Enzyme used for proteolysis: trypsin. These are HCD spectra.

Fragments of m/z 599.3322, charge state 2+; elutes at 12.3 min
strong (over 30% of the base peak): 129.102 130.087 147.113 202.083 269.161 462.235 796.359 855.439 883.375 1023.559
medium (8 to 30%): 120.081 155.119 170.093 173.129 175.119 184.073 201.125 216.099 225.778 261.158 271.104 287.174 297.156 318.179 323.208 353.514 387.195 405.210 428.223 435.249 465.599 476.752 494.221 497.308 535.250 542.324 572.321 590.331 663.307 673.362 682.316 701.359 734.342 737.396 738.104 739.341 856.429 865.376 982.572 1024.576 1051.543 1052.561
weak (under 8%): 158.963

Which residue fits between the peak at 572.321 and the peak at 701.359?
The two peaks differ by 129.038; this matches glutamate (E), residue mass 129.043.

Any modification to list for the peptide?
No, none.

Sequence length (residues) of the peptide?
It has 12 residues.

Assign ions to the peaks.
y1 at 147.113 | y5 at 497.308 | y9 at 982.572 | b3 at 216.099 | b6 at 572.321 | b7 at 701.359 | b9 at 855.439 | b9++ at 428.223 | b10++ at 476.752 | b11 at 1051.543 | y1-H2O at 129.102 | y1-NH3 at 130.087 | b4-H2O at 297.156 | a7 at 673.362 | a11 at 1023.559 | parent-H2O++ at 590.331

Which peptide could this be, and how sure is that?
GGTVTREPGPVK
Reliability: very high, 99%

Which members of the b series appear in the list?
b3, b6, b7, b9, b10 and b11.

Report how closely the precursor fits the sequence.
That is an error of -1.2 ppm, since the calculated m/z is 599.3329.

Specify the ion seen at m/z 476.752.
m/z 476.752 = b10++; the first 10 residues (GGTVTREPGP), charge 2+.